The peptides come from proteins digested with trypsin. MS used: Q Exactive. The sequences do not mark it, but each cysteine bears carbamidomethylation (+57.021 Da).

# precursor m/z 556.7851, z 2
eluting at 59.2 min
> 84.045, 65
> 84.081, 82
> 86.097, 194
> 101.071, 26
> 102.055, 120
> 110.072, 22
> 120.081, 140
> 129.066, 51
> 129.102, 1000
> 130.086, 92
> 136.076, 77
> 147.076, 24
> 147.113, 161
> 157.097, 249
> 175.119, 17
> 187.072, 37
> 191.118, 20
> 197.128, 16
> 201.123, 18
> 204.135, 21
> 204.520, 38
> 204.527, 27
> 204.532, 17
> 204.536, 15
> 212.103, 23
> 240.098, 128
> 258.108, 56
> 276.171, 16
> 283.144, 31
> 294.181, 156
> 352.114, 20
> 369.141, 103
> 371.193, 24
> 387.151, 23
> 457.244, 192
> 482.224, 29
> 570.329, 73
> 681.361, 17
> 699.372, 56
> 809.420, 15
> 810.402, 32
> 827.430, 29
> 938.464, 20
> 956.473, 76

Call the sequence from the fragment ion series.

A precursor at m/z 556.7851 with charge 2+ means a neutral mass of 1111.556 Da.

We read the y series from the C-terminus, starting from water plus a proton (19.018):
y1 147.113: +128.095 = K
y2 294.181: +147.068 = F
y3 457.244: +163.063 = Y
y4 570.329: +113.085 = L/I
y5 699.372: +129.043 = E
y6 827.430: +128.058 = Q
y7 956.473: +129.043 = E
From: last y ion; to: whole peptide (MH+); difference: 156.09 = maybe R, or G + V; order not shown

From these steps alone: [gap 156.09]EQELYFK. Leu and Ile weigh the same, so both are written L.

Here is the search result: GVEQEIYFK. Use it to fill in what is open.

The gap of 156.09 is GV, calculated 156.090.
Its calculated mass is 1111.555 Da, and the precursor gives 1111.556.

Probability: 99%
Fragment annotation:
ion	m/z
a2	129.102
b2	157.097
imm(L/I)	86.097
y3	457.244
y1	147.113
y2	294.181
imm(F)	120.081
internal EQ-H2O	240.098
imm(E)	102.055
internal EQE-H2O	369.141
y1-NH3	130.086
imm(K-NH3)	84.081
imm(Y)	136.076
y7	956.473
y4	570.329
imm(E-H2O)	84.045
y5	699.372
internal EQ	258.108
y6-NH3	810.402
y6	827.430
imm(Q)	101.071
internal QEI	371.193
internal EQE	387.151
y7-H2O	938.464
y5-H2O	681.361
y2-H2O	276.171
y6-H2O	809.420